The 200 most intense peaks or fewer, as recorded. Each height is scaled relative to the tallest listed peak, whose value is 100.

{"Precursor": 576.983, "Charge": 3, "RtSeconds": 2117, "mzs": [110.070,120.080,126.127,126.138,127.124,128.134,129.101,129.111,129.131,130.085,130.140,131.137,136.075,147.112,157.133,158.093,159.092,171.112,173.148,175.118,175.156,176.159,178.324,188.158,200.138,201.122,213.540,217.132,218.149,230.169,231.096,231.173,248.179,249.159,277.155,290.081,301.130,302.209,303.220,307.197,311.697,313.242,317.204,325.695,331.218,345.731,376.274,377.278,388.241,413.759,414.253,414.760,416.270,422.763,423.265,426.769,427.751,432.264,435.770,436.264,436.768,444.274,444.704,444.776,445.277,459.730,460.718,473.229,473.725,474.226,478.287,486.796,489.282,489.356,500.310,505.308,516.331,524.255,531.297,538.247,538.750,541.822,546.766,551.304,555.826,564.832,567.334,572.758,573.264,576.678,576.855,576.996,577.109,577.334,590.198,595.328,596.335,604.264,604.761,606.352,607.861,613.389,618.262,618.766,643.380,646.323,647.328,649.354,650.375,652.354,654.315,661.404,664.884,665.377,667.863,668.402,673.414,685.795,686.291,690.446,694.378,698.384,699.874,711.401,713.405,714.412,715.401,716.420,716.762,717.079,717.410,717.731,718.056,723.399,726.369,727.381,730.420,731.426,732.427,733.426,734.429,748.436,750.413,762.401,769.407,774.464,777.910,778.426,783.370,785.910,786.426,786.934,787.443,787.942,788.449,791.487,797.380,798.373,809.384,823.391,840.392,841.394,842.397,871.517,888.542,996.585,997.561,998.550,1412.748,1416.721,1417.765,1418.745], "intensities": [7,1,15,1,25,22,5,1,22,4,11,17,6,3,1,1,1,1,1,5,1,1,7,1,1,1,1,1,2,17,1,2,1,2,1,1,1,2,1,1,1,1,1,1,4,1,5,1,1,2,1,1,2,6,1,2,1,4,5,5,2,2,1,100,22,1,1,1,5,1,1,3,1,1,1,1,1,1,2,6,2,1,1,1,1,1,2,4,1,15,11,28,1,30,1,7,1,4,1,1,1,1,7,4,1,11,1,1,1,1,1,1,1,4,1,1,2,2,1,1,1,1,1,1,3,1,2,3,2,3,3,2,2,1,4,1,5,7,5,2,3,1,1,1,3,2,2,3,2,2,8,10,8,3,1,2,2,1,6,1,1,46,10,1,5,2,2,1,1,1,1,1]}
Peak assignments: reporter at 126.13; reporter at 127.12; reporter at 128.13; R immonium at 129.11; reporter at 129.13; reporter at 130.14; reporter at 131.14; Y immonium at 136.08; y1-NH3 at 158.09; y1 at 175.12; whole tag at 230.17; whole tag iso1 at 231.17; a1 at 303.22; b1 at 331.22; y4²⁺ at 345.73; b2-H2O at 414.25; b2 at 432.26; y6-H2O²⁺ at 435.77; y6-NH3²⁺ at 436.26; y6-NH3²⁺ iso1 at 436.77; y6²⁺ at 444.78; y6²⁺ iso1 at 445.28; internal TGK[+229.1629] at 516.33; a3 at 567.33; b3 at 595.33; b3 iso1 at 596.34; internal PTGK[+229.1629] at 613.39; y4-NH3 at 673.41; y4 at 690.45; y10²⁺ at 699.87; b4 at 726.37; b10-NH3²⁺ at 769.41; y5-NH3 at 774.46; b10²⁺ at 777.91; y5 at 791.49; b5-H2O at 823.39; b5 at 841.39; b5 iso1 at 842.40; y6-NH3 at 871.52; y6 at 888.54
Potential peptides:
1. [+229.1629]-TTYMDPTGK[+229.1629]TR	confident, 99%
Formula: C69[13C]8H127N17[15N]2O23S; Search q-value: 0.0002; Protein match: ADP-sugar pyrophosphatase (NUDT5, Q9UKK9); Position in protein: 34-44; Protein's organism: Homo sapiens; Neutral mass: 1727.927 Da

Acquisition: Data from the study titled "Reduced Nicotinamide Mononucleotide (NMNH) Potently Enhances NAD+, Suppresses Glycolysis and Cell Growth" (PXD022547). This sample is of Homo sapiens origin. The sample: material: cultured cells. Protein cleavage by trypsin. Instrument and fragmentation method: Orbitrap Fusion Lumos, HCD.